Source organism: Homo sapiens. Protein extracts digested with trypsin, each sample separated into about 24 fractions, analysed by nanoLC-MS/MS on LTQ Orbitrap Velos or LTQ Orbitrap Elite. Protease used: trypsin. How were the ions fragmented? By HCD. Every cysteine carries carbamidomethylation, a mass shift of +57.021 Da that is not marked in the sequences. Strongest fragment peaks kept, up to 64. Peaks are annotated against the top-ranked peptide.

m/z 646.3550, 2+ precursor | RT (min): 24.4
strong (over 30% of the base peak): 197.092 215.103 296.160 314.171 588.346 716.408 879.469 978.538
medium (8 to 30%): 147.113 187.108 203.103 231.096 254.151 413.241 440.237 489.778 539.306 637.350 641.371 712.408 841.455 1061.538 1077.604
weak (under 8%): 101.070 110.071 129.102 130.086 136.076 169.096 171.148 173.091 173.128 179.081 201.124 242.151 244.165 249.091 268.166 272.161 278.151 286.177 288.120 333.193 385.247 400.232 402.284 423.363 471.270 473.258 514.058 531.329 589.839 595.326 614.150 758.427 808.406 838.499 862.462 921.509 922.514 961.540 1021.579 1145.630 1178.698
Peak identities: {"y1": 147.11, "y3": 402.28, "y4": 531.33, "y5": 588.35, "y6": 716.41, "y7": 879.47, "y7^2": 440.24, "y8": 978.54, "y8^2": 489.78, "y9": 1077.60, "y9^2": 539.31, "y10^2": 589.84, "b2": 215.10, "b3": 314.17, "b4": 413.24, "y1-H2O": 129.10, "y1-NH3": 130.09, "b2-H2O": 197.09, "b3-H2O": 296.16, "a2": 187.11, "a3": 286.18, "a4": 385.25, "p-H2O^2": 637.35, "int TV-CO": 173.13, "int TV": 201.12, "immonium Q": 101.07, "immonium Y": 136.08}
Match: [+42.0106]-ATVVYQGERVK, 99%
Modifications: acetylation on the N-terminus | Calculated mass: 1290.6932 Da | Matched intensity: 74% | From protein: Beta-2-glycoprotein 1 (APOH, P02749) | Residues: 271-281 | Observed mass: 1290.695 Da